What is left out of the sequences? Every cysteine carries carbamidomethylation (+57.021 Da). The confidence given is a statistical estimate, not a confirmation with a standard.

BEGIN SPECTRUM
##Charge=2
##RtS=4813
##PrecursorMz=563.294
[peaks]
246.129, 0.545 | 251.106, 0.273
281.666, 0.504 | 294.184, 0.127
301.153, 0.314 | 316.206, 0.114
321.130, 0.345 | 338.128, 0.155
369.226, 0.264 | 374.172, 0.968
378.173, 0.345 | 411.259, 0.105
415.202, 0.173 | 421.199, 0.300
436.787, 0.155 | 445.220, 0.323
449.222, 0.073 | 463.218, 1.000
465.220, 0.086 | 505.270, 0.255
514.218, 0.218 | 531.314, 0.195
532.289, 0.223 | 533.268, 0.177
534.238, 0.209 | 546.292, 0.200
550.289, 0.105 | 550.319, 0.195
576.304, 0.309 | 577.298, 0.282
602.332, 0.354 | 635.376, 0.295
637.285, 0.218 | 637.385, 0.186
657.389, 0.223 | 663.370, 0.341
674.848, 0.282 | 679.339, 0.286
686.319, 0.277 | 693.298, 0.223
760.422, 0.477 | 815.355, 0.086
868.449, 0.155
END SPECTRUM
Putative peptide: SYVSIIPFEA
Confidence: uncertain, 45%
Alternative assignments: SYVSILPFEA (uncertain, 45%)
Observed mass: 1124.573 Da
Annotated peaks for the first candidate:
463.218 y4+
374.172 int(PFE)
760.422 b7+
663.370 b6+
576.304 y5+
635.376 a6+
251.106 b2+
411.259 int(SIIP)
550.289 b5+

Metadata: Sample: Flavobacterium johnsoniae. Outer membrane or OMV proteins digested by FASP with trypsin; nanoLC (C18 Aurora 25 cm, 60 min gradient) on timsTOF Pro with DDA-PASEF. Recorded for this sample: medium: CYE medium. Cleaved with trypsin. The mass spectrometer was timsTOF Pro.